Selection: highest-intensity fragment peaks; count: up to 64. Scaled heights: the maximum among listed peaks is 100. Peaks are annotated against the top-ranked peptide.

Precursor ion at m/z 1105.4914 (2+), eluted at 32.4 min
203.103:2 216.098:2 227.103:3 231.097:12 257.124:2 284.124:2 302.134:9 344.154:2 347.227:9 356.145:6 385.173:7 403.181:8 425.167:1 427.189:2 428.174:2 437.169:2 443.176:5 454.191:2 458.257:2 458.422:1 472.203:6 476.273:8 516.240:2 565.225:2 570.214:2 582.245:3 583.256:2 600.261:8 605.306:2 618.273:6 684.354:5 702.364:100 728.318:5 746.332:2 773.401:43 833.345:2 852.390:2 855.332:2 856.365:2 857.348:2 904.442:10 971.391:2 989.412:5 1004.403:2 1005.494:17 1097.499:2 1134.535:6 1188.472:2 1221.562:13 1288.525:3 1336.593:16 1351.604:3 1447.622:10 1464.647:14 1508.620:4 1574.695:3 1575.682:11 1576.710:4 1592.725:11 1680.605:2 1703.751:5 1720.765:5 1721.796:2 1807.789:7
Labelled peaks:
ion	m/z
a2	203.10
SQ internal	216.10
PE internal	227.10
b2	231.10
QQ internal	257.12
b3-H2O	284.12
b3	302.13
SQQ internal	344.15
y3	347.23
PEE internal	356.15
b4-H2O	385.17
b4	403.18
PEES internal	443.18
y4-H2O	458.26
b5-H2O	472.20
y4	476.27
b6-H2O	600.26
y5	605.31
b6	618.27
y6-H2O	684.35
y6	702.36
b7-H2O	728.32
b7	746.33
y7	773.40
b8-H2O	856.37
b8-NH3	857.35
y8	904.44
b9-H2O	971.39
b9	989.41
y9	1005.49
y10	1134.54
b11-NH3	1188.47
y11	1221.56
b12-H2O	1288.53
y12	1336.59
y13-NH3	1447.62
y13	1464.65
b14	1508.62
y14-H2O	1574.70
y14-NH3	1575.68
y14	1592.73
y15-NH3	1703.75
y15	1720.77
y16	1807.79
Plausible peptides: {"TEATSQQQDSETMAPEESLK": 0.99}
Mods: none
Chemical formula: C88H144N24O40S
Calculated monoisotopic mass: 2208.9692 Da
Precursor error: -0.4 ppm
Explained intensity: 91%
Bond coverage: 16 of 19
Source protein: Cyclin-dependent kinase 12 (CDK12, Q9NYV4)
Organism: Homo sapiens

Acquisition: The sample material stems from Homo sapiens. The sample: strain: K562; treatment: none (nuclear proteome); extract: nuclear extract, FASP digest; method: label-free, SAX fractionation; fraction: SAX pH 4. Dissociation method: HCD.